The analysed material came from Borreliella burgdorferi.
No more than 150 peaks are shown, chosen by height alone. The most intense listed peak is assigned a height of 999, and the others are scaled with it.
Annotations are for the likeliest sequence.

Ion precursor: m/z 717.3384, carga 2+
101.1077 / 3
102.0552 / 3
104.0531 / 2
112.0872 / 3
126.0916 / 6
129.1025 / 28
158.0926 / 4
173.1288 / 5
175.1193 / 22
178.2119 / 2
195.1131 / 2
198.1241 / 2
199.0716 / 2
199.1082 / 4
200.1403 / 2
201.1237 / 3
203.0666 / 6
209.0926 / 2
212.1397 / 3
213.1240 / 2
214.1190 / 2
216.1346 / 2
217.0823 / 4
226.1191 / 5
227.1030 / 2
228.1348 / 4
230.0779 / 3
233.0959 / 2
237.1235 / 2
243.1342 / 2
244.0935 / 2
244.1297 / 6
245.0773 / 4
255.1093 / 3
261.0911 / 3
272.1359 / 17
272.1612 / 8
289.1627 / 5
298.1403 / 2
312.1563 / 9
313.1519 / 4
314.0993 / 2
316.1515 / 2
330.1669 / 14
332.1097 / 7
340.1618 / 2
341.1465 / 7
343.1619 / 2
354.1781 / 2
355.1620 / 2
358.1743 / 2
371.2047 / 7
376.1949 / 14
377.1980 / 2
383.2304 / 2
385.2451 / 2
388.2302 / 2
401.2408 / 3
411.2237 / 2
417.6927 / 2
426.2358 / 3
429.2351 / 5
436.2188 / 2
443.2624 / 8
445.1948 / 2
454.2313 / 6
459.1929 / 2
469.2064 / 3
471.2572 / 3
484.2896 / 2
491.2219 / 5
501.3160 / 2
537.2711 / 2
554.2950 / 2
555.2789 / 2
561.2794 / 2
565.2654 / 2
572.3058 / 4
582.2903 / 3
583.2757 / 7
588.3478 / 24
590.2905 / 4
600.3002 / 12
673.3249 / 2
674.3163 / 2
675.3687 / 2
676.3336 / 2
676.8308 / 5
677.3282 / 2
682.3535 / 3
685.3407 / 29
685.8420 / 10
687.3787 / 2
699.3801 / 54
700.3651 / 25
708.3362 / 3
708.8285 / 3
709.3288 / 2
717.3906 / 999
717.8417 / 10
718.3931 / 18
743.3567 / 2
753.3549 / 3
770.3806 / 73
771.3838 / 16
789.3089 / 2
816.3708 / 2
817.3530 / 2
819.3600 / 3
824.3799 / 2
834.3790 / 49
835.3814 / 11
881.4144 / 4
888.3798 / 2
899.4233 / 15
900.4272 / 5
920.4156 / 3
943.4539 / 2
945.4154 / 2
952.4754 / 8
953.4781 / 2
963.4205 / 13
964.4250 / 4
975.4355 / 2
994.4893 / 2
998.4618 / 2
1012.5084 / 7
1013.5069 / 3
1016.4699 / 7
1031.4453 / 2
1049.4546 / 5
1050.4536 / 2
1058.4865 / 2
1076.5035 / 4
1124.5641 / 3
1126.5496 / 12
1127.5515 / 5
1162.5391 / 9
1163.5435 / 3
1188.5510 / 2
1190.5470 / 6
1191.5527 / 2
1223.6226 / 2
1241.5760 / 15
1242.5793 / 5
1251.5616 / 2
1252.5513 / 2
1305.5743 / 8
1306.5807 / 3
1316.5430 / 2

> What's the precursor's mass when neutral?
From (m/z − 1.00728) × 2 we get 1432.662 Da.

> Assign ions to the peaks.
y1 at 175.1193; y2 at 289.1627; y3 at 376.1949; y4 at 491.2219; y5 at 590.2905; y7 at 834.3790; y7²⁺ at 417.6927; y8 at 963.4205; y9 at 1076.5035; y10 at 1190.5470; y11 at 1305.5743; b2 at 244.1297; b3 at 358.1743; b4 at 471.2572; b5 at 600.3002; b8 at 943.4539; b9 at 1058.4865; y1-NH3 at 158.0926; y2-NH3 at 272.1359; y6-CH4SO at 673.3249; y7-CH4SO at 770.3806; y7-H2O at 816.3708; y7-NH3 at 817.3530; y8-CH4SO at 899.4233; y8-H2O at 945.4154; y9-CH4SO at 1012.5084; y10-CH4SO at 1126.5496; y11-CH4SO at 1241.5760; b2-H2O at 226.1191; b2-NH3 at 227.1030; b3-H2O at 340.1618; b3-NH3 at 341.1465; b4-NH3 at 454.2313; b5-H2O at 582.2903; b5-NH3 at 583.2757; b9-CH4SO at 994.4893; a1 at 101.1077; a2 at 216.1346; a4 at 443.2624; a5 at 572.3058; precursor-CH4SO²⁺ at 685.3407; precursor-H2O²⁺ at 708.3362; precursor-NH3²⁺ at 708.8285; int DNL at 343.1619; int PM[Oxidation]VD at 459.1929; immonium E at 102.0552; immonium M at 104.0531; immonium R-NH3 at 112.0872; y3 isotope at 377.1980; precursor-CH4SO²⁺ isotope at 685.8420; precursor-NH3²⁺ isotope at 709.3288; y7-CH4SO isotope at 771.3838; y7 isotope at 835.3814; y8-CH4SO isotope at 900.4272; y8 isotope at 964.4250; y9-CH4SO isotope at 1013.5069; y10-CH4SO isotope at 1127.5515; y10 isotope at 1191.5527; y11-CH4SO isotope at 1242.5793; y11 isotope at 1306.5807

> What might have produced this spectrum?
KDNLEPM[Oxidation]VDSNR (confidence 0.99)

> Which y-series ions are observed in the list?
y1, y2, y3, y4, y5, y7, y8, y9, y10 and y11.

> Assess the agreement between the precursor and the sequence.
Computed m/z 717.3381, giving +0.4 ppm error.